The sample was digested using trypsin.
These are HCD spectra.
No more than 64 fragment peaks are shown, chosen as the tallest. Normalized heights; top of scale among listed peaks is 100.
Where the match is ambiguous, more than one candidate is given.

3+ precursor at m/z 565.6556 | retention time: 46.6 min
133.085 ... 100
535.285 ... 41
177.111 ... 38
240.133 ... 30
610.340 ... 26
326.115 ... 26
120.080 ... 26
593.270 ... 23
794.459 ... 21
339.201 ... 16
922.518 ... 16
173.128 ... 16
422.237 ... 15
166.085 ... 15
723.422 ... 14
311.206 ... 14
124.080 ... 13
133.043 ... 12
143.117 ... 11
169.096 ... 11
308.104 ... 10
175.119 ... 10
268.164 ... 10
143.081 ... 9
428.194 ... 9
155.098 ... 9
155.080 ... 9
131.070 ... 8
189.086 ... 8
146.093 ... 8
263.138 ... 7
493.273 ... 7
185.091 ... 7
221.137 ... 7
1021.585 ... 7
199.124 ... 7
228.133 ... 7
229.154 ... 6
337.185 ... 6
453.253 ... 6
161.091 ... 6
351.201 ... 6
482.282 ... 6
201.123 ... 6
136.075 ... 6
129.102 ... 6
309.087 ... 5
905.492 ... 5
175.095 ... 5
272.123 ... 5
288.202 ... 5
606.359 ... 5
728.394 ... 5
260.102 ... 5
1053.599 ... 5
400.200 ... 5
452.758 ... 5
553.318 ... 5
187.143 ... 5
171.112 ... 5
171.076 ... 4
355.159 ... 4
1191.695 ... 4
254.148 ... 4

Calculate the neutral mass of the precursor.
The neutral mass is 1693.945 Da, from (m/z − 1.00728) × 3.

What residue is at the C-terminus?
Arginine (R)

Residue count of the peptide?
16 amino acid residues.

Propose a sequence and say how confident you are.
* STTTIGLVQALGAH[Carbamidomethyl]LR (90%)

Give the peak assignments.
175.119 y1 | 288.202 y2 | 482.282 y3 | 553.318 y4 | 610.340 y5 | 723.422 y6 | 794.459 y7 | 922.518 y8 | 1021.585 y9 | 1191.695 y11 | 189.086 b2 | 905.492 y8-NH3 | 453.253 y8-NH3++ | 171.076 b2-H2O | 272.123 b3-H2O | 161.091 a2

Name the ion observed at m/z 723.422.
At m/z 723.422 the ion is y6, which denotes the last 6 residues (LGAHLR), charge 1+.

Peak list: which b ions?
b2.

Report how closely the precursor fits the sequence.
From the calculated m/z, 565.6564, an error of -1.5 ppm follows.